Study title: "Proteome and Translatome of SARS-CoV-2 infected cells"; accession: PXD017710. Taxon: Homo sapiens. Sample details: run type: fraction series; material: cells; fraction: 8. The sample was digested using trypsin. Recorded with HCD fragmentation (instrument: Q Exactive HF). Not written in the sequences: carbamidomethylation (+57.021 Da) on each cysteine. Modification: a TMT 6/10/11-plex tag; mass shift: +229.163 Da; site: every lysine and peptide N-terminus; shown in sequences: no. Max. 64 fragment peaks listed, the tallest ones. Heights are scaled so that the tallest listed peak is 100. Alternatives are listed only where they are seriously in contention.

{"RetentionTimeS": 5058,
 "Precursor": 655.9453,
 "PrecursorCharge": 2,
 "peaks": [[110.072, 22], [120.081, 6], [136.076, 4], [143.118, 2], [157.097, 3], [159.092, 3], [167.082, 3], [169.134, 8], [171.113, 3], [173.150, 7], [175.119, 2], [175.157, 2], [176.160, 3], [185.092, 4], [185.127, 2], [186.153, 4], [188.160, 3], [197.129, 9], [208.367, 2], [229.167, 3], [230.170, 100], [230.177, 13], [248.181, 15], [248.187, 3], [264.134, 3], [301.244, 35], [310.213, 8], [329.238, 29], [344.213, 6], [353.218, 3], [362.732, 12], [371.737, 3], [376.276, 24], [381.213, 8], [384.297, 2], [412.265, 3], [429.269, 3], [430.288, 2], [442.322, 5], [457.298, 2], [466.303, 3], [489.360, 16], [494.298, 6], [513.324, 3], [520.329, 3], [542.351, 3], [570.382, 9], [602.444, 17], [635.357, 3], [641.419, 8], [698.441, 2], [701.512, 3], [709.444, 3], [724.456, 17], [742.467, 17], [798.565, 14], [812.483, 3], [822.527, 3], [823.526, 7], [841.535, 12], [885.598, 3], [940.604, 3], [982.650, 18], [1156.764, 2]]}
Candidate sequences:
#1 VPSPVLIK (0.99)
Monoisotopic mass: 1309.8739 Da | Precursor mass error: +1.6 ppm | Bond coverage: 7 of 7 | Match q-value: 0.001 | Protein match: RRP12-like protein (RRP12, Q5JTH9) | Position in protein: 178-185 | Species: Homo sapiens
Peak labels: whole tag at 230.170 | a1 at 301.244 | internal-PVL at 310.213 | b1 at 329.238 | y1 at 376.276 | internal-PSPV at 381.213 | y2 at 489.360 | internal-PSPVL at 494.298 | b3 at 513.324 | y3 at 602.444 | y4 at 701.512 | b5 at 709.444 | y5 at 798.565 | b6 at 822.527 | y6 at 885.598 | y7 at 982.650